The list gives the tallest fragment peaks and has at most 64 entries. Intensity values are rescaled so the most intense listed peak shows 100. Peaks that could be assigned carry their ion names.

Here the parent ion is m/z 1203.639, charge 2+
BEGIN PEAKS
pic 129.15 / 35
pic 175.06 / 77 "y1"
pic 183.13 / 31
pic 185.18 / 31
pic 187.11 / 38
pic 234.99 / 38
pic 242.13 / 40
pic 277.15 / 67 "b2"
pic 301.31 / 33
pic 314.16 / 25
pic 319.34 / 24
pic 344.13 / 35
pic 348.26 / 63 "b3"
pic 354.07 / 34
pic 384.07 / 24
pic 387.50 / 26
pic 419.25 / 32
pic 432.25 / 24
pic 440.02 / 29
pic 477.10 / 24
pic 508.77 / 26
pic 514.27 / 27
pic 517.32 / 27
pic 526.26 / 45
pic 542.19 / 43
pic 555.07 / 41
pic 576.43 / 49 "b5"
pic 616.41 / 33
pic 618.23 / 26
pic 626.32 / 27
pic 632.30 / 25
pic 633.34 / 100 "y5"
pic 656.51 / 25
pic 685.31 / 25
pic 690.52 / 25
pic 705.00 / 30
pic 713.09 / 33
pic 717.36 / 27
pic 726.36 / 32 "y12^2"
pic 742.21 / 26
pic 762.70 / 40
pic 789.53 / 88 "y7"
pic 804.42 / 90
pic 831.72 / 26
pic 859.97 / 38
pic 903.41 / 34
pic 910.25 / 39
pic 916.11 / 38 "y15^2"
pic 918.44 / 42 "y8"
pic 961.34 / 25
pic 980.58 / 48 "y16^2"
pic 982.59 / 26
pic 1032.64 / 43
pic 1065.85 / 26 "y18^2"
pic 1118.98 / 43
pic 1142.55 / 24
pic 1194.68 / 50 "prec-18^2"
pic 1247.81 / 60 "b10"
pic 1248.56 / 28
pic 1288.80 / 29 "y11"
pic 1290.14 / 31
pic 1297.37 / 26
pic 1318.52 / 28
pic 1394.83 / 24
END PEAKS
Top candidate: LYAVELEHYEKLEGVPLTFR
Confidence: 0.99
Lower-ranked matches: none close
Formula: C113H172N26O32; Bond coverage: 11 of 19; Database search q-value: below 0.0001; Order not shown by the fragments: L1-Y2, L6-H8, K11-L12, G14-V15, P16-F19

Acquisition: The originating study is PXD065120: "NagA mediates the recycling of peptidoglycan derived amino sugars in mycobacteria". Sampled organism(s): Mycolicibacterium smegmatis. Conditions of this sample: material: whole cells; medium: Middlebrook 7H9; time: mid-exponential phase (OD600 0.8); genotype: wild type. Peptides were generated by digestion with trypsin. Data acquired on Orbitrap Fusion. Fragment m/z values are accurate only to about 0.5.